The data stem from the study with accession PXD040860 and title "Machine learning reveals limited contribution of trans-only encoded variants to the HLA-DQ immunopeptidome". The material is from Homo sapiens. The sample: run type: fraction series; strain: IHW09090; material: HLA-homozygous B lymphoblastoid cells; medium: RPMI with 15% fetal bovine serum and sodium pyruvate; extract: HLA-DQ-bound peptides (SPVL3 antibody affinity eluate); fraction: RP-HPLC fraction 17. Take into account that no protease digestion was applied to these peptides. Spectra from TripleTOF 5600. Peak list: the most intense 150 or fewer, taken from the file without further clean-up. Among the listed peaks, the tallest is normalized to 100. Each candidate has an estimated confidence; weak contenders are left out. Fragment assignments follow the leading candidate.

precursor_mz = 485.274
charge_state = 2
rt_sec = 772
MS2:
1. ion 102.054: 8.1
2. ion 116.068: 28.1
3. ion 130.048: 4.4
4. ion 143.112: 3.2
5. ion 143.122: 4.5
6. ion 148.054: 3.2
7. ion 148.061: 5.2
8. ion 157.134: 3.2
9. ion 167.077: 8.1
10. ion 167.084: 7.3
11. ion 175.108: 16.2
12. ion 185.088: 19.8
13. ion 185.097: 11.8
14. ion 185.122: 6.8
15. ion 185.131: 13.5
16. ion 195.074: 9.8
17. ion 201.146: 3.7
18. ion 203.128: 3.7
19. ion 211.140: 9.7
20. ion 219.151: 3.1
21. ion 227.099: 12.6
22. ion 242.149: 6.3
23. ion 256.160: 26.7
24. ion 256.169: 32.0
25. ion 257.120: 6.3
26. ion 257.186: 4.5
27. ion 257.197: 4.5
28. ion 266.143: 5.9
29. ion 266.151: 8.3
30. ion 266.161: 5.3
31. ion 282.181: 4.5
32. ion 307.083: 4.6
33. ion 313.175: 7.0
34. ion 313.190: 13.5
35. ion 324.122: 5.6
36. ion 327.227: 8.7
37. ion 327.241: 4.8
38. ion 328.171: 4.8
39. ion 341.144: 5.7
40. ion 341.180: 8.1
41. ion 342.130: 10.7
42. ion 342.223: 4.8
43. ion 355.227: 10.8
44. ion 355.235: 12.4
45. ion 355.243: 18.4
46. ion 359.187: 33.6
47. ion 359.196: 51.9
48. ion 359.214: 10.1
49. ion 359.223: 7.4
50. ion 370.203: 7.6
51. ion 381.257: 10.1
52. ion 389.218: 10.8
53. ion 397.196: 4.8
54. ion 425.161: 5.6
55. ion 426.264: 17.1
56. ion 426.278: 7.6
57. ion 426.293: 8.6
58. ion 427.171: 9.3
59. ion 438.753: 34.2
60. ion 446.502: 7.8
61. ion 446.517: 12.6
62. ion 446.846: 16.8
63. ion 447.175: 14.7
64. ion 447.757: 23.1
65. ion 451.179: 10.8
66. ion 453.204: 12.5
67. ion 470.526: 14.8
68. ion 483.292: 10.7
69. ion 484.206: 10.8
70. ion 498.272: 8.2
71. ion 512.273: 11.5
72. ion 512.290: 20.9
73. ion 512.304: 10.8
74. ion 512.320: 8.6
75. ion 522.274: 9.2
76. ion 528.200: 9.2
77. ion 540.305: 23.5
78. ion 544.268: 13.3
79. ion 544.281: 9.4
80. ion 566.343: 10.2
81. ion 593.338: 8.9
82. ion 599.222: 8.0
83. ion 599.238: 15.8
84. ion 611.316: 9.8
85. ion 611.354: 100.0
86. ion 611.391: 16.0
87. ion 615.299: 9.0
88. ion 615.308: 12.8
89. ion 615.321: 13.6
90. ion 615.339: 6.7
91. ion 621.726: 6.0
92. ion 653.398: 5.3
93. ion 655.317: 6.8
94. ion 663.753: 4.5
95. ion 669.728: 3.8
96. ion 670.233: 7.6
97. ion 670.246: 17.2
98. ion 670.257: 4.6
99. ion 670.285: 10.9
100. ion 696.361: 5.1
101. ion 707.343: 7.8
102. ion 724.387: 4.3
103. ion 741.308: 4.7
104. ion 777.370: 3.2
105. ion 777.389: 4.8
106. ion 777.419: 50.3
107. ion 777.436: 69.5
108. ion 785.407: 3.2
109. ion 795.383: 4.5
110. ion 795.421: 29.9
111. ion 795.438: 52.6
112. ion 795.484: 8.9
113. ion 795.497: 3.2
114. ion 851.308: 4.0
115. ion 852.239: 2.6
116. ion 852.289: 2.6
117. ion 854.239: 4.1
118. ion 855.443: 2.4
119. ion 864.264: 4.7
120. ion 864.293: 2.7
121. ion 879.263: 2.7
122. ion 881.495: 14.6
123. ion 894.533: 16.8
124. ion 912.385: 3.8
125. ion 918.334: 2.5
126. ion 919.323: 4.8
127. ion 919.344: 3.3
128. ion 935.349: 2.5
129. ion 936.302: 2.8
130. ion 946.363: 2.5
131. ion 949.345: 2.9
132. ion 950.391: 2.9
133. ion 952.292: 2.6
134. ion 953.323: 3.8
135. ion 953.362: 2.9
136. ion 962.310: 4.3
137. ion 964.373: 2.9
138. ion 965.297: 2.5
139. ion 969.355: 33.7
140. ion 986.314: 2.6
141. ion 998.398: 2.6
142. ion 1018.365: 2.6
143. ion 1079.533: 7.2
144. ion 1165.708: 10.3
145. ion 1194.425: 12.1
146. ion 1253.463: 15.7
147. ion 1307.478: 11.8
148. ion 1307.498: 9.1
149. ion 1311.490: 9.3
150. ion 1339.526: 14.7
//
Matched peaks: a2 (157.13); y2 (175.11); b2 (185.13); AAV internal (242.15); b3 (256.17); AAVA internal (313.19); a4 (327.24); y4-H2O (341.18); b4 (355.24); y4 (359.20); b5 (426.28); b6 (483.29); a7 (512.32); b7 (540.31); y7 (544.27); b8-H2O (593.34); b8 (611.35); y8 (615.31); y9-H2O (696.36); b10-H2O (777.42); y10 (785.41); b10 (795.44)
First choice: LAAVAGGAPSVG, 0.99
Modified residues: none; Bond coverage: 8 of 11; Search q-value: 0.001; Residues whose order the peaks leave open: L1-A2, P9-S10, V11-G12